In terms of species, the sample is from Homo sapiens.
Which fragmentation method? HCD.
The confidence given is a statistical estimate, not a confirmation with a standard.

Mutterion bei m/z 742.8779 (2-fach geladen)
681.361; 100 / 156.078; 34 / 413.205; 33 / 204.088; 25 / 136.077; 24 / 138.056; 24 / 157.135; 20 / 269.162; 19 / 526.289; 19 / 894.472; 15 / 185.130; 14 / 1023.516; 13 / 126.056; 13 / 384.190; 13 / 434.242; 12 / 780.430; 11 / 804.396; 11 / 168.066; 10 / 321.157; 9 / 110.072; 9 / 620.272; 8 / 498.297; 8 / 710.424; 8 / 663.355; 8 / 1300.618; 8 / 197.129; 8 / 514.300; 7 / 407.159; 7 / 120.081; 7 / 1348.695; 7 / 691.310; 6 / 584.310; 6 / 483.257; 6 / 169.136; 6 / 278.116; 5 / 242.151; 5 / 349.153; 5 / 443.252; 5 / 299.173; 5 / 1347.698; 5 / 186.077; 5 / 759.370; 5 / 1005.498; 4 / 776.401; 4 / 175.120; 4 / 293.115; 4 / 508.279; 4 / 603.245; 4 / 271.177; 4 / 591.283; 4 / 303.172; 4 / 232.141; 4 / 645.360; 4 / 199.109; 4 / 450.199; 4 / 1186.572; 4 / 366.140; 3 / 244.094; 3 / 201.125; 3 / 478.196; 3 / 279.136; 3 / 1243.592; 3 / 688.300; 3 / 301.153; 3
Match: LAGGYENVPTVDIH
ID confidence: near certain, 99%
Mods: none | Formula: C66H101N17O22 | Mass error: +7.1 ppm | Bond coverage: 12 of 13 | Source protein: Multifunctional procollagen lysine hydroxylase and glycosyltransferase LH3 (PLOD3, O60568) | Position in protein: 600-613
Peak assignments: y1 156.078, y2 269.162, y3 384.190, y4 483.257, y5 584.310, y6 681.361, y7 780.430, y8 894.472, y9 1023.516, y10 1186.572, y11 1243.592, y12 1300.618, b2 185.130, b3 242.151, b4 299.173, b6 591.283, b8 804.396, y6-18 663.355, y9-18 1005.498, b7-17 688.300, a2 157.135, a4 271.177, a8 776.401, int. VP-28 169.136, int. VP 197.129, int. PT 199.109, int. TV 201.125, int. EN 244.094, int. GGY 278.116, int. YE 293.115, int. AGGY 349.153, int. YEN 407.159, int. PTVD 413.205, int. PTVDI 526.289, imm H 110.072, imm Y 136.077